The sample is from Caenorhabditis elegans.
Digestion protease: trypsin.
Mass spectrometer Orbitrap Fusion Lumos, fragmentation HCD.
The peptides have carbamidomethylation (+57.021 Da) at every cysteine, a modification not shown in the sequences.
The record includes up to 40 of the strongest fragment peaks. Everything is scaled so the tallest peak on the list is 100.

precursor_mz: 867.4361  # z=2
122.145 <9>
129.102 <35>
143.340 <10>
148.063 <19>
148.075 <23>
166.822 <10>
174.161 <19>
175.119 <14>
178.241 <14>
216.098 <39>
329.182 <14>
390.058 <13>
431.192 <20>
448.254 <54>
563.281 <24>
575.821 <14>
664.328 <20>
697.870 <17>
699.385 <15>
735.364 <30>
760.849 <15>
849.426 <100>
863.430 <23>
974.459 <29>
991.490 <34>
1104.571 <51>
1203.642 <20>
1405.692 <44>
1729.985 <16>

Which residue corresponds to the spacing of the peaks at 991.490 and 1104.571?
The separation is 113.081, consistent with leucine or isoleucine (L/I) at residue mass 113.084.

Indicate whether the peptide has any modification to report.
Reportable modification: yes; deamidation on N12.

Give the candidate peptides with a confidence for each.
SQLSDVIQQATN(deam)SVSR
Conf.: 99%

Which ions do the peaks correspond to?
175.119 → y1
216.098 → b2
329.182 → b3
448.254 → y4
563.281 → y5
664.328 → y6
735.364 → y7
863.430 → y8
974.459 → y9-NH3
991.490 → y9
1104.571 → y10
1203.642 → y11
1405.692 → y13

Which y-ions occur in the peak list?
y1, y4, y5, y6, y7, y8, y9, y10, y11 and y13.

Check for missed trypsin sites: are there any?
It has none.